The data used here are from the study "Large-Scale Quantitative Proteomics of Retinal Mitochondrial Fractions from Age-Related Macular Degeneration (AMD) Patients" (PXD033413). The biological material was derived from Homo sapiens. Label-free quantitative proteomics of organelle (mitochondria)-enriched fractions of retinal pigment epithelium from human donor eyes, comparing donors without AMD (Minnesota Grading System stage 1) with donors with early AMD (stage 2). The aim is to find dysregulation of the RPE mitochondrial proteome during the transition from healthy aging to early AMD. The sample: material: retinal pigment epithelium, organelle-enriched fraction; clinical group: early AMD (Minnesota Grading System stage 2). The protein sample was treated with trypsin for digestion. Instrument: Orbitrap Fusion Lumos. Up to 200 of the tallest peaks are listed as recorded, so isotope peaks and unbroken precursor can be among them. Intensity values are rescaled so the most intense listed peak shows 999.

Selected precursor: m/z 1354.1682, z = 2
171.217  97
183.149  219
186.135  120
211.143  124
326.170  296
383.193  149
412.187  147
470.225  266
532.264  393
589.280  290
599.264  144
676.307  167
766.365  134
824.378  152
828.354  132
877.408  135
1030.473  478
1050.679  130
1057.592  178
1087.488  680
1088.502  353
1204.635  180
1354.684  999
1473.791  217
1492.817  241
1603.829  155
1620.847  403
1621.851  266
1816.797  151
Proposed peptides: {"FLKPLIDTEFSSIEGPGAESGPIDST": "weak, 60%"}
Measured neutral mass: 2706.322 Da
Assigned peaks:
int PL-CO: 183.149
int PL: 211.143
int PID: 326.170
int GPID: 383.193
y5: 532.264
y6: 589.280
y7: 676.307
y11: 1030.473
b9: 1057.592
y12: 1087.488
b13-H2O: 1473.791
b14-NH3: 1603.829
b14: 1620.847
b14 iso1: 1621.851